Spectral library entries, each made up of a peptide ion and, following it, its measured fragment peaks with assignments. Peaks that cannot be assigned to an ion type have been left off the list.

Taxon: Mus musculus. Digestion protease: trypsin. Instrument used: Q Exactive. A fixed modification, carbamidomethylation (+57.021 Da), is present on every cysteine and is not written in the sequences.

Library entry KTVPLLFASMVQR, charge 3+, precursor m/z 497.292
104.053, int 7 [imm M]
120.081, int 100 [imm F]
175.120, int 23 [y1]
183.150, int 10 [internal PL-CO]
191.085, int 3 [internal SM-CO]
191.119, int 7 [internal FA-CO]
201.123, int 3 [internal TV]
211.144, int 13 [internal PL]
219.081, int 3 [internal SM]
219.112, int 3 [internal FA]
286.152, int 3 [y2-NH3]
303.178, int 4 [y2]
324.228, int 7 [internal PLL]
402.245, int 15 [y3]
426.269, int 3 [b4]
533.286, int 10 [y4]
539.356, int 11 [b5]
620.320, int 29 [y5]
652.439, int 14 [b6]
691.359, int 23 [y6]
838.420, int 8 [y7]
Reliability: almost certain, 99%

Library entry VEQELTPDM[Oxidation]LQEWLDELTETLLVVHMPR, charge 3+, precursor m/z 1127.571
240.097, int 53 [internal EQ-H2O]
243.134, int 11 [internal EL]
258.108, int 69 [internal EQ]
272.172, int 56 [y2]
326.171, int 20 [internal ELT-H2O]
344.181, int 9 [internal ELT]
353.181, int 9 [internal QEL-H2O]
357.177, int 44 [b3]
360.122, int 33 [internal PDM[Oxidation]]
369.140, int 34 [internal EQE-H2O]
371.193, int 26 [internal QEL]
387.150, int 20 [internal EQE]
403.213, int 32 [y3]
458.226, int 10 [a4]
472.242, int 8 [internal QELT]
486.221, int 46 [b4]
500.235, int 9 [internal EQEL]
540.270, int 78 [y4]
571.309, int 8 [a5]
599.307, int 17 [b5]
601.269, int 23 [internal PDM[Oxidation]LQ]
639.342, int 100 [y5]
682.339, int 7 [b6-H2O]
700.356, int 19 [b6]
730.305, int 32 [internal PDM[Oxidation]LQE]
738.411, int 55 [y6]
851.494, int 46 [y7]
964.574, int 22 [y8]
1065.624, int 30 [y9]
1194.654, int 24 [y10]
1295.707, int 46 [y11]
1309.169, int 10 [y22-CH4SO++]
1341.181, int 42 [y22++]
1408.801, int 11 [y12]
1537.850, int 28 [y13]
1538.846, int 29 [y13 13C]
1652.877, int 43 [y14]
1653.870, int 50 [y14 13C]
1765.955, int 41 [y15]
1952.028, int 30 [y16]
1953.042, int 40 [y16 13C]
2081.087, int 17 [y17]
Reliability: almost certain, 99%

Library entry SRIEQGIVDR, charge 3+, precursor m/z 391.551
84.045, int 20 [imm E-H2O]
86.097, int 100 [imm L/I]
101.072, int 7 [imm Q]
102.055, int 9 [imm E]
112.087, int 5 [imm R-NH3]
158.092, int 8 [y1-NH3]
175.119, int 40 [y1]
195.112, int 3 [y3++]
227.114, int 5 [b2-NH3]
244.140, int 5 [b2]
290.146, int 6 [y2]
389.214, int 22 [y3]
486.268, int 6 [b4]
559.321, int 5 [y5]
671.349, int 10 [b6]
Reliability: almost certain, 99%